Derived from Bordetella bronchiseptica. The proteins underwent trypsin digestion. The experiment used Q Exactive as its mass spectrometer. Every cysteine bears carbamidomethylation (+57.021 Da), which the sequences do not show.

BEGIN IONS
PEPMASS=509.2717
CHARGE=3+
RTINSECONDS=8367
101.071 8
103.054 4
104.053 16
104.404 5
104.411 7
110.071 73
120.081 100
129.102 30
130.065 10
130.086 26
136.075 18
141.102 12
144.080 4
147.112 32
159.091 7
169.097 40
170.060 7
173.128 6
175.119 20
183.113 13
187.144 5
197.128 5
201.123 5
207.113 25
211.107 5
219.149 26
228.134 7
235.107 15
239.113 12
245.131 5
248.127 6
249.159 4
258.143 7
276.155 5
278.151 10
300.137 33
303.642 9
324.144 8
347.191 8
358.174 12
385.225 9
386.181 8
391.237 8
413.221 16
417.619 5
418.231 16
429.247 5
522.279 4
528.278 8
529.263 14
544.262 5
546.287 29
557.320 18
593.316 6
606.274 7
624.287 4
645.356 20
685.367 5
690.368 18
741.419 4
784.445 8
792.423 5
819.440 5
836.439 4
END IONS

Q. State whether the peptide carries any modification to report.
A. No, nothing to report.

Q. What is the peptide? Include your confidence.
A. HTFHTLVPAMLMK
Est. probability: 99%
Could also be: none found

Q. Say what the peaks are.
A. 120.08 -> imm(F); 110.07 -> imm(H); 300.14 -> internal PAM; 147.11 -> y1; 129.10 -> y1-H2O; 130.09 -> y1-NH3; 690.37 -> y6; 413.22 -> internal PAML; 104.05 -> imm(M); 239.11 -> b2; 278.15 -> y2; 303.64 -> b5-H2O²⁺; 386.18 -> b3; 391.24 -> y3; 606.27 -> b5-H2O; 593.32 -> y5; 544.26 -> internal PAMLM; 836.44 -> b7; 522.28 -> y4; 624.29 -> b5